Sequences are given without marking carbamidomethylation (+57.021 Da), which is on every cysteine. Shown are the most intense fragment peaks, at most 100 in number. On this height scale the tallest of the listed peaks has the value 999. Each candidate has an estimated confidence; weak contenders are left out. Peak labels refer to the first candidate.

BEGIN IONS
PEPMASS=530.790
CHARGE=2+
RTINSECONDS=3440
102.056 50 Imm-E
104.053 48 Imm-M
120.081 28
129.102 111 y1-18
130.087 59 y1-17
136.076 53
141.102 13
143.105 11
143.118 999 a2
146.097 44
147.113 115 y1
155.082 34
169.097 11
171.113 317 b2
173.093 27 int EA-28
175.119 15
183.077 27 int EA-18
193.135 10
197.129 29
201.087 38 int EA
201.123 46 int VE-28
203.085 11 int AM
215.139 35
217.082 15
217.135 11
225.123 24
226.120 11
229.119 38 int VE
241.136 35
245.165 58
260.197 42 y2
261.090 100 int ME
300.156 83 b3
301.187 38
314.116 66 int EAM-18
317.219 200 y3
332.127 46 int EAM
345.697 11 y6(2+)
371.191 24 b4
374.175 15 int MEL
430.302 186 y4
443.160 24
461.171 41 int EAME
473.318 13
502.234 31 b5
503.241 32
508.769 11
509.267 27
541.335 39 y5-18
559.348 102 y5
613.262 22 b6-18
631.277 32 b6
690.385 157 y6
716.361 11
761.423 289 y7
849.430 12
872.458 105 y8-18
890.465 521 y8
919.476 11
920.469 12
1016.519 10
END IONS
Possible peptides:
1. AVEAMELGLK | very strong
Formula: C46H81N11O15S
Calculated mass: 1059.5634 Da
Cleavages seen: 8 of 9
From protein: endopeptidase La (CD630_05640, Q189A7)
Taxon: Clostridioides difficile
Measured neutral mass: 1059.565 Da

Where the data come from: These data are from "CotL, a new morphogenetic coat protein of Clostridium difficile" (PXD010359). The sample was sourced from Clostridioides difficile 630. Spore protein pellets in 8 M urea/100 mM NH4HCO3, sonicated, reduced (TCEP), alkylated (iodoacetamide), digested with Lys-C then trypsin, C18 desalted; nLC-1000 coupled to Q Exactive HF, DDA. The sample: strain: 630; material: spores; extract: total spore proteins, urea 8 M. The digestion used trypsin. The instrument in this experiment was Q Exactive HF; ions were fragmented by HCD.